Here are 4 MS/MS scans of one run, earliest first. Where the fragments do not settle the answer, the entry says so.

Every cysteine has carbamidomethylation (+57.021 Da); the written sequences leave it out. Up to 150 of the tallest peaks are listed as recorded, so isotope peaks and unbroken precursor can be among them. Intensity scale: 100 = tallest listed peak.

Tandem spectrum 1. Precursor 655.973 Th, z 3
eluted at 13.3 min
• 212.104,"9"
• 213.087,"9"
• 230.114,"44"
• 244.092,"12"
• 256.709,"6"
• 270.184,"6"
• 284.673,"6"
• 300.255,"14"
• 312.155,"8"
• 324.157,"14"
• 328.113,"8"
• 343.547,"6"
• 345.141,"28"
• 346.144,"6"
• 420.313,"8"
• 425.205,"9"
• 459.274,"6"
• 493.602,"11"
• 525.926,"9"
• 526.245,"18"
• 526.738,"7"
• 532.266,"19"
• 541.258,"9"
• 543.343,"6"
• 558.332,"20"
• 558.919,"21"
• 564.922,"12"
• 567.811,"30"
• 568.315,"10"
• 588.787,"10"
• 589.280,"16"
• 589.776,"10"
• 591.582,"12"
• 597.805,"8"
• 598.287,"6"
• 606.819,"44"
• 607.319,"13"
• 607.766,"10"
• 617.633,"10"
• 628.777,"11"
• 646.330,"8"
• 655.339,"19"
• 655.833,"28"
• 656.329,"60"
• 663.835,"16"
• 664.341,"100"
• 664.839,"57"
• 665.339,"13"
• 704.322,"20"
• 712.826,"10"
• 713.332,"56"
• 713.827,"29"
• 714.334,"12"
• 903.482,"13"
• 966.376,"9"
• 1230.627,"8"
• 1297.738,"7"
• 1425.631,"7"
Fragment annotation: 212.10 = b2-H2O, 213.09 = b2-NH3, 230.11 = b2, 244.09 = int. QD, 270.18 = int. HK[+4.0251], 312.16 = int. DPV, 324.16 = int. PPE, 328.11 = b3-NH3, 345.14 = b3, 346.14 = b3 13C, 420.31 = y3, 425.21 = int. PPET, 541.26 = b5, 607.77 = y10-NH3(2+), 664.34 = y12-H3PO4(2+), 664.84 = y12-H3PO4(2+) 13C, 665.34 = y12-H3PO4(2+) 13C2, 704.32 = y12-H2O(2+), 713.33 = y12(2+), 903.48 = y8-H3PO4, 1230.63 = y11-H3PO4, 1425.63 = y12
Possible sequences:
1. TQDPVPPETPS[+79.9663]DSDHK[+4.0251]K[+4.0251] | 35%
2. TQDPVPPETPSDS[+79.9663]DHK[+4.0251]K[+4.0251] | 30%
3. TQDPVPPET[+79.9663]PSDSDHK[+4.0251]K[+4.0251] | 10%
The fragments leave the site open.

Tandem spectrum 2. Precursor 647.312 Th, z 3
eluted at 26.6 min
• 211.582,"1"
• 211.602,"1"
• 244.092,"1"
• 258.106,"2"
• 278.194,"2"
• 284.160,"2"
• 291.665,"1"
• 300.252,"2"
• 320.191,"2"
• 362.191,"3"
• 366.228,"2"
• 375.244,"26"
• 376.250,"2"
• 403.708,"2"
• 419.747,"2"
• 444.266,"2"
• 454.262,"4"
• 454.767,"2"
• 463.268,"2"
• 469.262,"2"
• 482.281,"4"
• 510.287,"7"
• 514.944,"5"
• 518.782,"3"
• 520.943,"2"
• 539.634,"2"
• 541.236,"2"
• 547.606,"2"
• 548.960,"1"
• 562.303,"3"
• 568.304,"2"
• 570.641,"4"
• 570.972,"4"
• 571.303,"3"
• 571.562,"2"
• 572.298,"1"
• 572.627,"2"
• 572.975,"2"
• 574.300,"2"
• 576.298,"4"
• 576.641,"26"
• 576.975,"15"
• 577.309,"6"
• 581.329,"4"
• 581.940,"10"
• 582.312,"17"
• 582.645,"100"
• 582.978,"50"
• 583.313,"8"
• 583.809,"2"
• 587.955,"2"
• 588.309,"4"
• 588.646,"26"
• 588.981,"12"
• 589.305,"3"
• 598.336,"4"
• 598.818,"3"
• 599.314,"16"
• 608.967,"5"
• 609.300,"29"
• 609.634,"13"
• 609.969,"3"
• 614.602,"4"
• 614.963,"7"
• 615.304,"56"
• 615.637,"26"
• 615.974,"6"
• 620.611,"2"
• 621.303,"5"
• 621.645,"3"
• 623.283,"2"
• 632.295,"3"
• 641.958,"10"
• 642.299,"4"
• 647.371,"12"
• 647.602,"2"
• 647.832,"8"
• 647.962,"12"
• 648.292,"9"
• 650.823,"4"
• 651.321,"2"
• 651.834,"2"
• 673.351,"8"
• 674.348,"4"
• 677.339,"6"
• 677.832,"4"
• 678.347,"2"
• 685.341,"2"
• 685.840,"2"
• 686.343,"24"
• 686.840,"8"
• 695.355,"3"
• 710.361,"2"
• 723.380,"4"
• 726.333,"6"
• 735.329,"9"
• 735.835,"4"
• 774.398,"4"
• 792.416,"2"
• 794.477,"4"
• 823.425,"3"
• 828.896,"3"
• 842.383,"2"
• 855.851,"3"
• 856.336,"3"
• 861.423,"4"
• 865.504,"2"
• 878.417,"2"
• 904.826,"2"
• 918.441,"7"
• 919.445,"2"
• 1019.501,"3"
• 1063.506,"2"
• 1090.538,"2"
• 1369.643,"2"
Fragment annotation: 284.16 = b3, 320.19 = b7-H3PO4(2+), 366.23 = y3, 510.29 = y5, 623.28 = b6-NH3, 650.82 = y13(2+), 651.32 = y13(2+) 13C, 673.35 = y6, 674.35 = y6 13C, 685.34 = y14-H3PO4(2+), 685.84 = y14-H3PO4(2+) 13C, 695.36 = b15-H3PO4(2+), 735.33 = b15-H2O(2+), 735.84 = b15-H2O(2+) 13C, 774.40 = y7, 828.90 = y16(2+), 861.42 = y8, 878.42 = y17(2+), 918.44 = y9, 919.45 = y9 13C, 1019.50 = y10, 1369.64 = y14-H3PO4
Possible sequences:
1. SPVGK[+4.0251]S[+79.9663]PPSTGSTYGSSQK[+4.0251] | 90%
Calculated monoisotopic mass: 1938.9176 Da
Explained intensity: 10%
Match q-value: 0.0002

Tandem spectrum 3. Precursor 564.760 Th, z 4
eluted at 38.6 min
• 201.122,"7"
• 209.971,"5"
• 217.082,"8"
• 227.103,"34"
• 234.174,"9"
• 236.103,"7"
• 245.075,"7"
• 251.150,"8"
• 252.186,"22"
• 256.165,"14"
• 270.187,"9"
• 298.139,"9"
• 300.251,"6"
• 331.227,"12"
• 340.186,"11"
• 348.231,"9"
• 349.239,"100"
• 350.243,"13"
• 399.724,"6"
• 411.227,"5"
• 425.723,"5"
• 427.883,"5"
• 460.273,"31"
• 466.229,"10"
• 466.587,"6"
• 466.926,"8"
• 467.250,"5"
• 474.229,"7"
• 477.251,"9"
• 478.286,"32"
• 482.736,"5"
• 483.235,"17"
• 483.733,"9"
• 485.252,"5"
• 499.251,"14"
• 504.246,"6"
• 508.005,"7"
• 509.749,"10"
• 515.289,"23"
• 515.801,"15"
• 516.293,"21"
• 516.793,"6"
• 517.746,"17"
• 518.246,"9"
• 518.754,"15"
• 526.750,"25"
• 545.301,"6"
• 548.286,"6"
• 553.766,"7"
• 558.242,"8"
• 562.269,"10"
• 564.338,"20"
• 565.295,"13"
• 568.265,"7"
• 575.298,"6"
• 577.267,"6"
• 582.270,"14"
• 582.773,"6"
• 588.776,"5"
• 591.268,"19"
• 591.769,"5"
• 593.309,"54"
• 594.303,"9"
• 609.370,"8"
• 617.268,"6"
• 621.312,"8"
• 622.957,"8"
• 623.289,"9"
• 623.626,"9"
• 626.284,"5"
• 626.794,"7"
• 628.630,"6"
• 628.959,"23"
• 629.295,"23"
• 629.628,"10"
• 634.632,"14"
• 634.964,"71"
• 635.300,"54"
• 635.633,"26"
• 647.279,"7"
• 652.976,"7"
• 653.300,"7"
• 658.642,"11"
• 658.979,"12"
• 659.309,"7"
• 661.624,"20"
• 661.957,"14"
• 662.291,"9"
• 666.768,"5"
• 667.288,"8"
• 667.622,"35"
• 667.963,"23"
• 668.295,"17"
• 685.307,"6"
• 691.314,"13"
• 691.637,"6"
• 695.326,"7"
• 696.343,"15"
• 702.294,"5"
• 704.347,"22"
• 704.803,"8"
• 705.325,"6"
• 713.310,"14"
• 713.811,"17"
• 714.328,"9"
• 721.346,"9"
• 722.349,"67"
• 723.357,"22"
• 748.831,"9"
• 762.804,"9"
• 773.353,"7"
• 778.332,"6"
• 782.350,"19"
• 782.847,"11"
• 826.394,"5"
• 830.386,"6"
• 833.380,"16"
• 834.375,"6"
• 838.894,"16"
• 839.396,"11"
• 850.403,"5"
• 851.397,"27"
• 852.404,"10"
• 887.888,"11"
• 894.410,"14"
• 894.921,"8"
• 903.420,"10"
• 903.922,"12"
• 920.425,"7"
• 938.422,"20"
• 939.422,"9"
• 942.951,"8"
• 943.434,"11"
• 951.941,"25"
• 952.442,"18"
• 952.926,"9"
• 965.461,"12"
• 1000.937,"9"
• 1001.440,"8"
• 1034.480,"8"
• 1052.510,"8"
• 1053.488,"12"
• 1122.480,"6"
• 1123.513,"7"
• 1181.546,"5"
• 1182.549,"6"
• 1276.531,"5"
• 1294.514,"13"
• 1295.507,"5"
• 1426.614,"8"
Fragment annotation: 217.08 = int. SE, 227.10 = int. PE, 234.17 = y2-H2O, 245.08 = int. ED, 251.15 = int. LH, 252.19 = y2, 256.17 = b3, 270.19 = int. HK[+4.0251], 298.14 = int. APE, 331.23 = y3-H2O, 340.19 = int. PEL, 349.24 = y3, 350.24 = y3 13C, 411.23 = int. APEL, 460.27 = y4-H2O, 478.29 = y4, 575.30 = y5-H2O, 593.31 = y5, 609.37 = int. PELHK[+4.0251], 667.62 = y17(3+), 667.96 = y17(3+) 13C, 668.30 = y17(3+) 13C2, 691.31 = y18(3+), 704.35 = y6-H2O, 705.33 = y6-NH3, 713.81 = y13-H3PO4(2+), 722.35 = y6, 723.36 = y6 13C, 762.80 = y13(2+), 782.35 = y14-H3PO4(2+), 782.85 = y14-H3PO4(2+) 13C, 833.38 = y7-H2O, 838.89 = y15-H3PO4(2+), 839.40 = y15-H3PO4(2+) 13C, 851.40 = y7, 852.40 = y7 13C, 887.89 = y15(2+), 903.42 = y16-H3PO4(2+), 903.92 = y16-H3PO4(2+) 13C, 920.43 = y8-H2O, 938.42 = y8, 939.42 = y8 13C, 951.94 = y17-H3PO4(2+), 952.44 = y17-H3PO4(2+) 13C, 1000.94 = y17(2+), 1001.44 = y17(2+) 13C, 1122.48 = y10-H3PO4, 1294.51 = y12-H3PO4, 1295.51 = y12-H3PO4 13C
Possible sequences:
1. IAAPELHK[+4.0251]GDS[+79.9663]DSEEDEPTK[+4.0251] | 90%
2. IAAPELHK[+4.0251]GDSDS[+79.9663]EEDEPTK[+4.0251] | 5%
The fragments leave the site open.
Calculated monoisotopic mass: 2255.0082 Da
Explained intensity: 45%
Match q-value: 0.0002

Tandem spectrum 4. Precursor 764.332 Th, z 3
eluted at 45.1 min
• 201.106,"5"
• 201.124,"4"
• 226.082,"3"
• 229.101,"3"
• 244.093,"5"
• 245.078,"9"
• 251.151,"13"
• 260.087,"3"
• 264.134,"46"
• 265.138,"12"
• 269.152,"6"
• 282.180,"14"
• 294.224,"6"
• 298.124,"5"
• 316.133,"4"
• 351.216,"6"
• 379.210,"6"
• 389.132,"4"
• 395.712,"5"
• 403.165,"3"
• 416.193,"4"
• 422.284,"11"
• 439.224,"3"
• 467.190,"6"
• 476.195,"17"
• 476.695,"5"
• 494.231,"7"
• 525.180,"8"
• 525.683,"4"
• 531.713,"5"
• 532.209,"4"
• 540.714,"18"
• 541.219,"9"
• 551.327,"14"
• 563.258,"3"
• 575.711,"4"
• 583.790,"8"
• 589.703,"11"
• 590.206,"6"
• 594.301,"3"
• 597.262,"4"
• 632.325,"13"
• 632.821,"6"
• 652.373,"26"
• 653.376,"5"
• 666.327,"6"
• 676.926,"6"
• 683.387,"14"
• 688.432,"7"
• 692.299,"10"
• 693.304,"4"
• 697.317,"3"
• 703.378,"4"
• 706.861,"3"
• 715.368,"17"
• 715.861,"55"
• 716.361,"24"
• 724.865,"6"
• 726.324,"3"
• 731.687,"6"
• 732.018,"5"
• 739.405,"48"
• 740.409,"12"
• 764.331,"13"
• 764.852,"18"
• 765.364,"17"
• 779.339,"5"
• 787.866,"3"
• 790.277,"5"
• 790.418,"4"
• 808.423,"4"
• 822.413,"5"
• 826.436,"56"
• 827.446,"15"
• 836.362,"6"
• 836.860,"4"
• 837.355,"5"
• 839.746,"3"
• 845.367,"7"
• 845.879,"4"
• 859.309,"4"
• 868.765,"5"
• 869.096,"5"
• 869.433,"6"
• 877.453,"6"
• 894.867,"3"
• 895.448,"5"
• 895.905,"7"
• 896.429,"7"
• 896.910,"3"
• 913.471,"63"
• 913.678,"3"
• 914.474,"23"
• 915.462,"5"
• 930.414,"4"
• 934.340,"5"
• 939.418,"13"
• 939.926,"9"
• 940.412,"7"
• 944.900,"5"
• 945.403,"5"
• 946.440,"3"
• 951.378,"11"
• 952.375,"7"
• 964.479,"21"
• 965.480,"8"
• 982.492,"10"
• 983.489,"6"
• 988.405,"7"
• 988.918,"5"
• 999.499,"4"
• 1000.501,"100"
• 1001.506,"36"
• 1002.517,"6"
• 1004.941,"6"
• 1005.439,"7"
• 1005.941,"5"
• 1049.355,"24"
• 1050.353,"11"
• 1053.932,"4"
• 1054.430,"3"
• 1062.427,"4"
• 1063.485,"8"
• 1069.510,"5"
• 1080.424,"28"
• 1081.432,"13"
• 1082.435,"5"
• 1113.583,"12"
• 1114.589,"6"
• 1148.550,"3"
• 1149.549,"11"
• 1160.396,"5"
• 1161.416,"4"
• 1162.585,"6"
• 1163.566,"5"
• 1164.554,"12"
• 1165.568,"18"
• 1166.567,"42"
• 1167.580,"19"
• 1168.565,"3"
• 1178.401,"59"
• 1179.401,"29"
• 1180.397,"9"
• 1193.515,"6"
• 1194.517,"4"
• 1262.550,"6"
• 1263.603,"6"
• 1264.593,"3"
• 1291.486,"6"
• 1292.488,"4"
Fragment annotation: 201.12 = int. LS, 244.09 = int. QD, 245.08 = int. DE, 251.15 = b2, 260.09 = int. SGD, 294.22 = y2, 351.22 = a3, 379.21 = b3, 389.13 = int. ESGD, 422.28 = y3, 476.20 = b9-H3PO4(2+), 476.70 = b9-H3PO4(2+) 13C, 494.23 = b4, 525.18 = b9(2+), 525.68 = b9(2+) 13C, 540.71 = b10-H3PO4(2+), 541.22 = b10-H3PO4(2+) 13C, 551.33 = y4, 563.26 = b5-H3PO4, 589.70 = b10(2+), 590.21 = b10(2+) 13C, 597.26 = b11-H3PO4(2+), 652.37 = y5, 653.38 = y5 13C, 692.30 = b6-H3PO4, 693.30 = b6-H3PO4 13C, 739.41 = y6, 740.41 = y6 13C, 764.33 = precursor(3+), 779.34 = b7-H3PO4, 790.28 = b6, 808.42 = y7-H2O, 826.44 = y7, 827.45 = y7 13C, 836.36 = b8-H3PO4, 859.31 = b7-H2O, 895.45 = y8-H2O, 913.47 = y8, 914.47 = y8 13C, 934.34 = b8, 951.38 = b9-H3PO4, 952.38 = b9-H3PO4 13C, 982.49 = y9-H2O, 983.49 = y9-H2O 13C, 1000.50 = y9, 1001.51 = y9 13C, 1002.52 = y9 13C2, 1049.36 = b9, 1050.35 = b9 13C, 1080.42 = b10-H3PO4, 1081.43 = b10-H3PO4 13C, 1082.44 = b10-H3PO4 13C2, 1113.58 = y10, 1114.59 = y10 13C, 1160.40 = b10-H2O, 1178.40 = b10, 1179.40 = b10 13C, 1180.40 = b10 13C2, 1193.52 = b11-H3PO4, 1194.52 = b11-H3PO4 13C, 1291.49 = b11, 1292.49 = b11 13C
Possible sequences:
1. IHQDS[+79.9663]ESGDELSSSSTEQIR[+6.0201] | 95%
Calculated monoisotopic mass: 2289.9694 Da
Explained intensity: 55%
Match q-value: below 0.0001

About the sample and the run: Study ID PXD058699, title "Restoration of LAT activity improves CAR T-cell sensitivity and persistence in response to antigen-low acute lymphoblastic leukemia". The sample was obtained from Homo sapiens. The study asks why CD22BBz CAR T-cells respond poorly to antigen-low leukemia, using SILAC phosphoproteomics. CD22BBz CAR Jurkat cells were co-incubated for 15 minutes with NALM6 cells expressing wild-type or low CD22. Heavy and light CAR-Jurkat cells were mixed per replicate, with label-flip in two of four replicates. Sample conditions: strain: Jurkat (CD22BBz CAR clone) co-incubated with NALM6; material: cells; time: 15 min co-incubation; extract: phosphopeptides (TiO2 and Fe-NTA enrichment); fraction: high pH fraction 5. Digestion of the proteins employed trypsin. For these measurements the instrument was Q Exactive HF-X and fragmentation was done by HCD.